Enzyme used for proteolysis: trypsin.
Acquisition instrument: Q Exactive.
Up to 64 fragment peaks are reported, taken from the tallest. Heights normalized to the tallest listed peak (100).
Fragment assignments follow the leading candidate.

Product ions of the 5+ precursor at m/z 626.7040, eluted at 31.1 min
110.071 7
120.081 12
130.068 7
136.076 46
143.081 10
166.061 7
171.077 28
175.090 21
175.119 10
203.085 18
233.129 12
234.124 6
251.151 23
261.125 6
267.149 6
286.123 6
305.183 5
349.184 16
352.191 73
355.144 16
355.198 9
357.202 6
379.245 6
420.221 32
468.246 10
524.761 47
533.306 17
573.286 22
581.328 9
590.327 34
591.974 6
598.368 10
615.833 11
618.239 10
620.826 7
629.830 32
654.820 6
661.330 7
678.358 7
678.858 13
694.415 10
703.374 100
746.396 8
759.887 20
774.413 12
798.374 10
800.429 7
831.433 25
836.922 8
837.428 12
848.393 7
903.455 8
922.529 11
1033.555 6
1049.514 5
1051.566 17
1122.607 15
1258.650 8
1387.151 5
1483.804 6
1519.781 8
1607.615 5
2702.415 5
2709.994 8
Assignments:
y1 +R	175.119
y3 +SS	349.184
y4 +A	420.221
y5 +L	533.306
y6 +G	590.327
y7 +P[Oxidation]	703.374
y7^2	352.191
y8 +A	774.413
y9 +G	831.433
b2 +IH	251.151
b3 +K	379.245
b8^2	524.761
b9^2 +P	573.286
b10 +L	1258.650
b10^2	629.830
b11^2 +P	678.358
b12^2 +Y	759.887
b14^2 +PG	836.922
b10-H2O^2	620.826
int P[Oxidation]G-CO	143.081
int P[Oxidation]G	171.077
int PY-CO	233.129
int PY	261.125
int PGM	286.123
int AP[Oxidation]GL	355.198
int PGMSMN	618.239
Imm-H	110.071
Imm-F	120.081
Imm-Y	136.076
b14^2 iso1	837.428
Interpretation: IHKPHFC[Carbamidomethyl]QPLPYPGMSMNYGAP[Oxidation]GLASSR
Conf.: near certain
Modified residues: carbamidomethylation on C7 and oxidation on P22 | Formula: C139H209N39O38S3 | Monoisotopic mass: 3128.4783 Da | Precursor error: +1.7 ppm